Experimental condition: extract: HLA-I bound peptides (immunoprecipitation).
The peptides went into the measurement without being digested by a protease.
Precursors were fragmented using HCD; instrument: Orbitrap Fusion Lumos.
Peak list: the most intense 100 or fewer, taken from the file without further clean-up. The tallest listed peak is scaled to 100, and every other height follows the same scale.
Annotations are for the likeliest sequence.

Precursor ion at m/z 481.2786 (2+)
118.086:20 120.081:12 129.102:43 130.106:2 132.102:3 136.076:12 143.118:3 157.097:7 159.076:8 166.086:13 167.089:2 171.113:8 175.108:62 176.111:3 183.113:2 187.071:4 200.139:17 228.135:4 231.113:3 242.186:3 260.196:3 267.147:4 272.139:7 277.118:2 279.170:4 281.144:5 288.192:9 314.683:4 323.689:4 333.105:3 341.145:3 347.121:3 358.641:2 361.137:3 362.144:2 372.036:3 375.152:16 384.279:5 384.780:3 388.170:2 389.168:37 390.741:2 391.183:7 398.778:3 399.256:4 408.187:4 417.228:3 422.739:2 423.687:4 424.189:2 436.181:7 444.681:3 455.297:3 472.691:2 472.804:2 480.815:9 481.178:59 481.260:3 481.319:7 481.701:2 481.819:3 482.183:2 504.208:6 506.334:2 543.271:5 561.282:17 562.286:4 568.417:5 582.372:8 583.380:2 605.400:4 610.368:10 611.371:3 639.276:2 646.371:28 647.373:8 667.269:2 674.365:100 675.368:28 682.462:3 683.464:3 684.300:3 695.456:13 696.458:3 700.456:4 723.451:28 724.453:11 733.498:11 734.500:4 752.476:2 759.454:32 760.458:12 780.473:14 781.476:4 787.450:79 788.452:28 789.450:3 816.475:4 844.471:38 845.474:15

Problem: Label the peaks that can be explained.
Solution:
y1: 118.086
y2: 175.108
y3: 288.192
b3: 417.228
b5: 561.282
b5 2+: 281.144
b6: 674.365
b7: 787.450
b8: 844.471
b8 2+: 422.739
y2-H2O: 157.097
b5-H2O: 543.271
b5-H2O 2+: 272.139
b6-CH4SO: 610.368
b7-CH4SO: 723.451
b8-CH4SO: 780.473
a6: 646.371
a7: 759.454
a8: 816.475
int LG-CO: 143.118
int LG: 171.113
y2 13C: 176.111
b5 13C: 562.286
b6-CH4SO 13C: 611.371
a6 13C: 647.373
b6 13C: 675.368
b7-CH4SO 13C: 724.453
a7 13C: 760.458
b8-CH4SO 13C: 781.476
b7 13C: 788.452
b7 13C2: 789.450
b8 13C: 845.474

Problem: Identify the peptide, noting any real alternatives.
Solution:
1) RLM[+15.9949]GSILGV (confidence 99%)